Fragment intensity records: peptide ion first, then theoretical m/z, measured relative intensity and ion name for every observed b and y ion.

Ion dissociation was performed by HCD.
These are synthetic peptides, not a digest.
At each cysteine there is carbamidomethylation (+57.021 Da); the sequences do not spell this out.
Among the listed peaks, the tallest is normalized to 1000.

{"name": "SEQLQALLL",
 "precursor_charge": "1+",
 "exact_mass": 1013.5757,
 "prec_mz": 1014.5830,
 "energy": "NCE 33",
 "mz": [217.082,245.186,345.140,358.270,458.225,557.366,586.283,657.320,770.404,883.488],
 "intensity": [257,42,1000,9,443,9,117,501,134,18],
 "ion": ["b2","y2","b3","y3","b4","y5","b5","b6","b7","b8"]}

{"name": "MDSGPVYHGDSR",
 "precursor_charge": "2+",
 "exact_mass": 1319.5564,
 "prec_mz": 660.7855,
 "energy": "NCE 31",
 "mz": [247.075,262.151,334.107,367.664,377.178,434.199,465.725,494.236,537.752,571.258,587.249,595.265,734.322,833.390,930.443,987.464,1059.420,1074.496,1189.523],
 "intensity": [189,1000,51,119,59,279,296,241,484,580,94,130,764,133,322,181,219,219,106],
 "ion": ["b2","y2","b3","y6++","y3","y4","y8++","y9++","y10++","y5","b6","y11++","y6","y7","y8","y9","b10","y10","y11"]}

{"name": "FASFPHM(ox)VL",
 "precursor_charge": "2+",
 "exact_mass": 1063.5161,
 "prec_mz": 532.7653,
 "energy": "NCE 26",
 "mz": [132.102,219.113,231.170,306.145,306.662,344.166,378.206,380.197,417.684,423.713,453.213,459.231,467.218,515.265,612.317,687.325,759.386,834.360,846.418,917.455,933.429],
 "intensity": [77,893,38,229,11,19,63,24,77,84,115,26,70,154,1000,56,174,34,944,266,46],
 "ion": ["y1","b2","y2","b3","y5++","b6++","y3","y6++","b7++","y7++","b4","y8++","b8++","y4","y5","b6","y6","b7","y7","y8","b8"]}

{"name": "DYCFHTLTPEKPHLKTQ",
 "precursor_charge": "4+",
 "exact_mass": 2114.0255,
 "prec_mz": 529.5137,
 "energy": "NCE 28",
 "mz": [147.076,248.124,279.098,313.685,359.873,362.211,376.219,393.556,412.655,426.259,439.128,464.933,469.197,489.303,490.780,510.619,519.721,539.306,559.642,589.830,612.986,626.362,646.372,667.340,696.896,723.255,723.415,765.425,824.303,851.510,937.387,1077.605],
 "intensity": [57,33,76,5,58,97,11,15,12,38,24,5,5,22,9,95,10,372,168,126,1000,15,41,81,77,5,80,32,14,8,10,6],
 "ion": ["y1","y2","b2","y5++","y9+++","y6++","y3","y10+++","b6++","y7++","b3","y12+++","b7++","y4","y8++","y13+++","b8++","y9++","y14+++","y10++","y15+++","y5","y11++","y16+++","y12++","b5","y6","y13++","b6","y7","b7","y9"]}

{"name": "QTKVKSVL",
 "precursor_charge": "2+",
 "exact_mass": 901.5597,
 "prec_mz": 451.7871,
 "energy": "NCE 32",
 "mz": [132.102,231.170,386.240,446.297,545.366,673.461,771.472],
 "intensity": [1000,258,201,334,254,223,173],
 "ion": ["y1","y2","b7++","y4","y5","y6","b7"]}

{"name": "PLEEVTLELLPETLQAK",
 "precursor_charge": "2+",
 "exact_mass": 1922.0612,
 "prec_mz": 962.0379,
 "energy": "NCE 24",
 "mz": [147.113,211.144,218.150,340.187,346.208,459.293,469.229,560.340,568.298,669.345,689.383,782.429,786.436,899.520,911.472,1012.604,1024.556,1137.640,1141.646,1254.730,1355.778,1454.846,1464.783,1577.867,1583.889,1712.932],
 "intensity": [24,77,48,159,70,39,325,45,388,169,10,133,1000,409,232,253,280,215,301,141,252,59,9,7,29,21],
 "ion": ["y1","b2","y2","b3","y3","y4","b4","y5","b5","b6","y6","b7","y7","y8","b8","y9","b9","b10","y10","y11","y12","y13","b13","b14","y14","y15"]}

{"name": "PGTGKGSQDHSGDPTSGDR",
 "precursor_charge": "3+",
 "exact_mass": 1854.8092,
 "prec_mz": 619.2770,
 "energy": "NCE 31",
 "mz": [155.081,175.119,256.129,316.654,483.225,514.723,526.741,612.766,632.300,708.293,747.327,772.340,800.851,804.348,828.385,851.375,879.885,891.380],
 "intensity": [94,122,109,97,380,122,247,1000,800,347,88,102,185,228,149,149,302,464],
 "ion": ["b2","y1","b3","y6++","b10++","y10++","b11++","b13++","y6","y14++","y7","y15++","y16++","y8","b9","y17++","y18++","y9"]}

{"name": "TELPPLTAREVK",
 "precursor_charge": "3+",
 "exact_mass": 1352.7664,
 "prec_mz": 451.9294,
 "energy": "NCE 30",
 "mz": [147.113,231.098,246.181,344.182,375.224,408.751,441.234,457.277,505.803,531.325,562.345,602.362,626.867,703.410,816.494,913.547,1010.599],
 "intensity": [29,376,33,37,5,5,6,182,1000,3,209,7,31,25,18,129,8],
 "ion": ["y1","b2","y2","b3","y3","y7++","b4","y8++","y9++","y4","y10++","y5","y11++","y6","y7","y8","y9"]}

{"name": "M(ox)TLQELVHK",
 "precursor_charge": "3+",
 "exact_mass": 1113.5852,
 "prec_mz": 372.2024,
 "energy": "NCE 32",
 "mz": [147.113,248.666,249.090,284.172,362.174,383.240,433.758,496.324,625.367,753.425],
 "intensity": [1000,49,206,661,93,322,78,157,202,102],
 "ion": ["y1","y4++","b2","y2","b3","y3","y7++","y4","y5","y6"]}

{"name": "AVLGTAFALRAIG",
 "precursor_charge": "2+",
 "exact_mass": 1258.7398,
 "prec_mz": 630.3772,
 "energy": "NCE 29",
 "mz": [171.113,189.123,260.160,284.197,341.218,374.229,409.748,416.262,442.266,460.272,500.801,513.303,529.346,536.319,545.324,592.861,600.383,660.372,731.409,747.451,818.488,844.493,919.536,976.557,1000.594,1071.631,1089.641],
 "intensity": [1000,86,32,249,133,18,5,245,200,17,114,83,244,510,80,15,471,29,42,894,600,28,315,945,91,309,466],
 "ion": ["b2","y2","y3","b3","b4","y7++","y8++","y4","b5","y9++","b10++","b6","y5","b11++","y11++","b12++","y6","b7","b8","y7","y8","b9","y9","y10","b10","b11","y11"]}

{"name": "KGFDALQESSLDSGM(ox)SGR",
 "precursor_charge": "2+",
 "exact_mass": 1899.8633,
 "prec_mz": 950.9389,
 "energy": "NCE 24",
 "mz": [175.119,333.192,448.219,519.256,523.229,610.261,632.340,725.288,760.399,838.372,886.891,889.441,925.404,976.473,1012.436,1141.479,1176.589,1269.538,1291.616,1382.622,1453.659],
 "intensity": [109,112,718,247,81,1000,530,268,301,78,300,426,285,194,490,402,114,380,459,124,205],
 "ion": ["y1","b3","b4","b5","y5","y6","b6","y7","b7","y8","y17++","b8","y9","b9","y10","y11","b11","y12","b12","y13","y14"]}

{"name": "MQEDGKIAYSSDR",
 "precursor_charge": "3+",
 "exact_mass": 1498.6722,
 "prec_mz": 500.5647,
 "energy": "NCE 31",
 "mz": [175.119,232.609,260.106,290.146,314.140,345.150,377.178,389.149,401.692,406.201,437.210,464.210,470.248,498.759,504.176,556.273,561.197,620.794,627.273,684.823,689.292,698.310,802.376,811.394,873.413,939.489,996.511,1111.538],
 "intensity": [190,16,319,18,33,8,117,50,9,10,18,501,51,240,27,186,16,470,649,226,45,1000,23,533,20,18,37,36],
 "ion": ["y1","y4++","b2","y2","y5++","b6++","y3","b3","b7++","y7++","b8++","y4","y8++","y9++","b4","y10++","b5","y11++","y5","y12++","b6","y6","b7","y7","b8","y8","y9","y10"]}

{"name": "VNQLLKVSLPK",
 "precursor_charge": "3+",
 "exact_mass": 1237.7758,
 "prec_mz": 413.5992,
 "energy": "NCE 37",
 "mz": [147.113,214.119,244.166,336.226,342.177,357.250,392.768,444.282,449.310,455.261,543.350,568.345,570.361,671.445,696.440,784.529,897.613],
 "intensity": [211,67,1000,19,65,66,30,138,19,21,165,7,23,159,28,109,61],
 "ion": ["y1","b2","y2","y6++","b3","y3","y7++","y4","y8++","b4","y5","b5","y10++","y6","b6","y7","y8"]}